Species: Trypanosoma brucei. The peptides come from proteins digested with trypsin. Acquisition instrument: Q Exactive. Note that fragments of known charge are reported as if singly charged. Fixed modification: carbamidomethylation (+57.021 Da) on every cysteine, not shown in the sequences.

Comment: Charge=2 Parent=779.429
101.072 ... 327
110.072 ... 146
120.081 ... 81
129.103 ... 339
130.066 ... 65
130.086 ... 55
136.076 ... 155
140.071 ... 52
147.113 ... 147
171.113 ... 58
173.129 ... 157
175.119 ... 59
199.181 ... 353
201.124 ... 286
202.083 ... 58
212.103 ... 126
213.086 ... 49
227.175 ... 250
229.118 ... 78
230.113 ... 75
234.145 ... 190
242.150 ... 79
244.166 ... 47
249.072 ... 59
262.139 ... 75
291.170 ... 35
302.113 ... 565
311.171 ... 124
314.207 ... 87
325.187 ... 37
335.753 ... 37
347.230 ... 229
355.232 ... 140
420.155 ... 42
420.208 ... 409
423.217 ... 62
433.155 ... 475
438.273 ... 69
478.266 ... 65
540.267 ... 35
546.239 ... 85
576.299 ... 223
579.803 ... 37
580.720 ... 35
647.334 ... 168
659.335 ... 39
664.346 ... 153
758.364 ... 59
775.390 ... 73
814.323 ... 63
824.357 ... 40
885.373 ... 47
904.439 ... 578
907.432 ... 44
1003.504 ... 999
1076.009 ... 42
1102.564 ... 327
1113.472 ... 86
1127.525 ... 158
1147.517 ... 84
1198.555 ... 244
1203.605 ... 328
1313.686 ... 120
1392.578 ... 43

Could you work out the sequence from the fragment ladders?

With m/z 779.429 and charge 2+, the precursor has a neutral mass of 1556.843 Da.

In the y series, reading runs from the C-terminus and begins at water plus a proton (19.018):
y1 147.113: +128.095 = K
y2 262.139: +115.026 = D
y4 420.208: +158.069 = a gap (could be A + S, or G + T, in either order)
y(n) 576.299: +156.091 = a gap (could be R, or G + V, in either order)
y(n) 647.334: +71.035 = A
y(n) 775.390: +128.056 = Q
y(n) 904.439: +129.049 = E
y(n) 1003.504: +99.065 = V
y(n) 1102.564: +99.060 = V
y(n) 1203.605: +101.041 = T
Subtract the last y ion from the whole peptide (MH+): 354.25 = a gap, left open

With a proton (1.007) as the starting point, the b ladder from the N-terminus reads:
b2 227.175: +226.168 = perhaps L/I + L/I
b3 355.232: +128.057 = Q

Putting the steps together: [226.168]QTVVEQA[156.091][158.069]DK. This is not a full sequence.

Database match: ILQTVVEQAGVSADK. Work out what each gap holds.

226.168 Da is IL, whose residues add up to 226.168.
156.091 Da is GV, whose residues add up to 156.090.
158.069 Da is SA, whose residues add up to 158.069.
Total: 1556.841 Da calculated, 1556.843 Da from the precursor.

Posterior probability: 0.99
Fragment matches: 1003.504 y10 | 904.439 y9 | 420.208 y4 | 199.181 a2 | 129.103 y1-H2O | 1203.605 y12 | 101.072 imm Q | 1102.564 y11 | 201.124 internal-TV | 227.175 b2 | 576.299 y6 | 647.334 y7 | 173.129 internal-TV-CO | 147.113 y1 | 355.232 b3 | 212.103 internal-QT-H2O | 1313.686 y13-H2O | 242.150 internal-LQ | 229.118 internal-VE | 262.139 y2 | 230.113 internal-QT | 775.390 y8 | 438.273 b4-H2O | 758.364 y8-NH3 | 130.086 y1-NH3